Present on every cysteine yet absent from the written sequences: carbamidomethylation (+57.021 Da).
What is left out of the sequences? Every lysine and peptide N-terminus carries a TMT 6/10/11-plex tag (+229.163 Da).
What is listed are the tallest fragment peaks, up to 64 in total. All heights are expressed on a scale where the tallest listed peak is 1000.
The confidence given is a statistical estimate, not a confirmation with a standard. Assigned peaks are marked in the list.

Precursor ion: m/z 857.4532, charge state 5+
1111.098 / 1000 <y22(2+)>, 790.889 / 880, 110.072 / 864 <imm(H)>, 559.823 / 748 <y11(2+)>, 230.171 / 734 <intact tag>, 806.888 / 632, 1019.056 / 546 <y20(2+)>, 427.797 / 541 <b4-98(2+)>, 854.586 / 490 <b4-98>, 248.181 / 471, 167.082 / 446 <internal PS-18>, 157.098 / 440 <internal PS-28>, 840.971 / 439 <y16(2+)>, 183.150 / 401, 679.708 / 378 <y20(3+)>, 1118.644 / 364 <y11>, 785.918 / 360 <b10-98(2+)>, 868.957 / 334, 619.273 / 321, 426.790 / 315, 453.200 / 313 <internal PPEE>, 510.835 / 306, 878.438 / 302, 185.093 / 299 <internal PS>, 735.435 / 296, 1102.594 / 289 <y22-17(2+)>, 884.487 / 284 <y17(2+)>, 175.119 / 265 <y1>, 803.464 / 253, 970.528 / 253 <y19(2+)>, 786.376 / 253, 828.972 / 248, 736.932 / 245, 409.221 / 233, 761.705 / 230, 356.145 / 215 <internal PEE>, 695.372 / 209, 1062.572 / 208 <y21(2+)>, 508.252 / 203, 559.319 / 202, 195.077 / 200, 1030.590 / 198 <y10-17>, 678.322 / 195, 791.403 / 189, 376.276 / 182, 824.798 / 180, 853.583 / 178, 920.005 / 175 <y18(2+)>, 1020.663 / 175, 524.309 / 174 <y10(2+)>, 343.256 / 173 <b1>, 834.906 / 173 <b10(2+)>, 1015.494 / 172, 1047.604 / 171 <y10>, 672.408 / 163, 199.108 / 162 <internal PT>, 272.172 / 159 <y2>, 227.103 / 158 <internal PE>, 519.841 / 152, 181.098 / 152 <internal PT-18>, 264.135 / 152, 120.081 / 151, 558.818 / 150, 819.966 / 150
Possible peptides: {"IAKT(ph)PS(ph)PPEEPSPLPSPTASPNHTLAPASPAPVRPR": 0.65, "IAKT(ph)PSPPEEPS(ph)PLPSPTASPNHTLAPASPAPVRPR": 0.20}
Measured neutral mass: 4282.230 Da

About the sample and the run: The sample comes from Mus musculus. Recorded for this sample: method: TMT labelled, phosphopeptide enrichment, LC-MS/MS. Digestion enzyme: trypsin. The technique used to fragment the peptides was HCD.